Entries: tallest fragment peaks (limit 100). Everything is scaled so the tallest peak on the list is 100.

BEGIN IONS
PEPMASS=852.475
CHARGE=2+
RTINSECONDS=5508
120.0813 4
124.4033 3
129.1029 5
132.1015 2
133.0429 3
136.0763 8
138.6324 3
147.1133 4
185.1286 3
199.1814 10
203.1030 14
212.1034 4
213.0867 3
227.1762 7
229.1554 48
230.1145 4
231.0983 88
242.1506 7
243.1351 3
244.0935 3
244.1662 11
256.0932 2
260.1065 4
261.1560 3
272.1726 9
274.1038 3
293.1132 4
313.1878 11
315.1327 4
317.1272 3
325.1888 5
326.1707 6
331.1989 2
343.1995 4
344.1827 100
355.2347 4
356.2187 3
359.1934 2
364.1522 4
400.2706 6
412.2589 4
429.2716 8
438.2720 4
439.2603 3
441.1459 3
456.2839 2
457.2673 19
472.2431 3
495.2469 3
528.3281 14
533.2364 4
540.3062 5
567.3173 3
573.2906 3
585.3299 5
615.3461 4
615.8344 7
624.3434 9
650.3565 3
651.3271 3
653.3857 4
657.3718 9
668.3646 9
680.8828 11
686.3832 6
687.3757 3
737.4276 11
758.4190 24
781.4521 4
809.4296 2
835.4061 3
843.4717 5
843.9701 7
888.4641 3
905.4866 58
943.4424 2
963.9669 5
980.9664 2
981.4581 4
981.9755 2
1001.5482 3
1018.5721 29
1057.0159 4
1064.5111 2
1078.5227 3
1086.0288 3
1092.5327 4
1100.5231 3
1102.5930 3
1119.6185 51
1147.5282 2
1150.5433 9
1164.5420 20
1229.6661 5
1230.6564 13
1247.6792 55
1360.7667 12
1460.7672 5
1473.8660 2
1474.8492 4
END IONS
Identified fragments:
120.0813: immonium F
129.1029: y1-18
147.1133: y1
199.1814: internal-LI-28
203.1030: a2
212.1034: internal-QT-18
213.0867: b2-18
227.1762: internal-LI
230.1145: internal-QT
231.0983: b2
242.1506: internal-IQ
243.1351: internal-EL
244.1662: y2
325.1888: internal-IQT-18
326.1707: b3-18
343.1995: internal-IQT
344.1827: b3
355.2347: internal-LIQ
356.2187: internal-ELI
400.2706: y3
429.2716: a4
439.2603: b4-18
456.2839: internal-LIQT
457.2673: b4
528.3281: y4
567.3173: b5-18
585.3299: b5
615.8344: y10-17^2+
624.3434: y10^2+
657.3718: y5
668.3646: b6-18
680.8828: y11^2+
737.4276: y12^2+
758.4190: y6
781.4521: b7-18
843.4717: prec-18^2+
843.9701: prec-18^2+ M+1
888.4641: y7-17
905.4866: y7
1001.5482: y8-17
1018.5721: y8
1102.5930: y9-17
1119.6185: y9
1229.6661: y10-18
1230.6564: y10-17
1247.6792: y10
1360.7667: y11
1460.7672: b12
Best hit: TELIQTIFTEQRPK (confidence 99%)
Modifications: none; Formula: C76H126N20O24; Intensity explained: 73%; Backbone bonds with an ion: 12 of 13; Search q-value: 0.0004; Protein match: Vitellogenin (NEMVEDRAFT_v1g205229, A7S177); Protein positions: 426-439; Residues the ladder does not order: T1-E2

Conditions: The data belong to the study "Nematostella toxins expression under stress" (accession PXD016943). Species of origin: Nematostella vectensis. Conditions of this sample: material: whole polyps (3 females pooled); strain: North Carolina population; treatment: control (20 °C, normal conditions). Proteolytic enzyme: trypsin. Precursors were fragmented using HCD; instrument: Q Exactive.